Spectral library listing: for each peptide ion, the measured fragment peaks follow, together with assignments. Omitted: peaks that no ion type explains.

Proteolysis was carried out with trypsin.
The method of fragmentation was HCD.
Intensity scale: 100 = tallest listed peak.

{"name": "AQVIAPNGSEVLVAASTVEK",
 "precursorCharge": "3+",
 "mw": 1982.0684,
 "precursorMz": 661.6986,
 "mz": [102.055, 129.102, 143.118, 147.113, 171.113, 183.076, 185.165, 200.103, 201.124, 212.103, 213.160, 258.145, 276.155, 299.171, 375.223, 412.256, 476.271, 483.294, 485.199, 563.304, 584.269, 634.341, 705.378, 750.897, 804.447, 917.529, 967.484, 1016.601, 1066.550],
 "intensity": [8, 8, 10, 13, 10, 26, 19, 100, 7, 9, 10, 11, 10, 60, 11, 17, 13, 16, 20, 17, 15, 39, 74, 10, 61, 34, 16, 11, 10],
 "assignment": ["immonium E", "y_1-H2O", "internal-VA-CO", "y_1", "internal-VA", "b_2-NH3", "internal-VI-CO", "b_2", "internal-TV", "internal-PN", "internal-VI", "y_2-H2O", "y_2", "b_3", "y_3", "b_4", "y_4", "b_5", "internal-PNGSE", "y_5", "internal-PNGSEV", "y_6", "y_7", "y_15(2+)", "y_8", "y_9", "b_10", "y_10", "b_11"]}
Probability: 99%

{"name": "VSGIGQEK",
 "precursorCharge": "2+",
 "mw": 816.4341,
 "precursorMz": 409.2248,
 "mz": [101.071, 129.102, 130.086, 147.113, 159.113, 186.088, 187.108, 226.119, 244.130, 258.144, 276.156, 299.173, 315.130, 386.204, 387.188, 443.224, 444.210, 461.236, 574.322, 614.318, 631.342, 700.363, 718.374],
 "intensity": [4, 8, 5, 6, 49, 12, 16, 10, 3, 16, 13, 3, 7, 5, 5, 4, 5, 51, 12, 3, 53, 8, 100],
 "assignment": ["immonium Q", "y_1-H2O", "y_1-NH3", "y_1", "a_2", "internal-GQ", "b_2", "b_3-H2O", "b_3", "y_2-H2O", "y_2", "internal-IGQ", "internal-GQE", "y_3-H2O", "y_3-NH3", "y_4-H2O", "y_4-NH3", "y_4", "y_5", "y_6-NH3", "y_6", "y_7-H2O", "y_7"]}
Probability: 99%